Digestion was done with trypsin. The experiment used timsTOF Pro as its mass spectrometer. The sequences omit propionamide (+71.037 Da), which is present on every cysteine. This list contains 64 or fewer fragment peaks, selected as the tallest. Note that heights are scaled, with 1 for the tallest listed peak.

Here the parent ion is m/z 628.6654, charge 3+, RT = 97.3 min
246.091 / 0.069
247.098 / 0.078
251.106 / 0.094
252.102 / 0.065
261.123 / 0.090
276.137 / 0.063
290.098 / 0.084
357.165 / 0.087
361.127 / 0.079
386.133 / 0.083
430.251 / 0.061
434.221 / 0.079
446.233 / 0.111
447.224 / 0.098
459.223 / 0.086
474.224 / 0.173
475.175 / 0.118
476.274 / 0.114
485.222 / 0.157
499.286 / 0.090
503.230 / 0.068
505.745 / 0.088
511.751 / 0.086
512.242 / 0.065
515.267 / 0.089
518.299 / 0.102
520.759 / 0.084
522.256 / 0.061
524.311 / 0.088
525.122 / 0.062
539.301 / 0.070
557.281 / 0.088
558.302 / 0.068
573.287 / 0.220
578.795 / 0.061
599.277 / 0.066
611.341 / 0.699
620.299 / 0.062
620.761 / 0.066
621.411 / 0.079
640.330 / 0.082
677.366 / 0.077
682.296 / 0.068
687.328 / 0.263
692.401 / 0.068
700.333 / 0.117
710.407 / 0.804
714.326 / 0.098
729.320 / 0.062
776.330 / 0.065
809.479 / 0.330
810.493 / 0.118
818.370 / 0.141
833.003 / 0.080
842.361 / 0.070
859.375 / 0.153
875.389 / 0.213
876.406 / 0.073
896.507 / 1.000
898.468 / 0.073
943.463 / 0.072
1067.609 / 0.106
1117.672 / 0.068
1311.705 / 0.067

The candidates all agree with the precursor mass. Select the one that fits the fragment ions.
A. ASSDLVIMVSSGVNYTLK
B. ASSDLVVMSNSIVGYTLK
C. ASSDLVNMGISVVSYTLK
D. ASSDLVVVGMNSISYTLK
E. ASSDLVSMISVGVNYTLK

C. Matched b and y ion counts: 4 for A, 4 for B, 11 for C, 6 for D and 4 for E.

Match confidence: secure, 99%
Peak identities: {"524.311": "y4+", "611.341": "y5+", "710.407": "y6+", "809.479": "y7+", "896.507": "y8+", "1311.705": "y12+", "474.224": "b5+", "573.287": "b6+", "687.328": "b7+", "818.370": "b8+", "875.389": "b9+", "692.401": "y6-H2O+", "898.468": "y17-NH3++", "246.091": "int. NM", "290.098": "int. SSD"}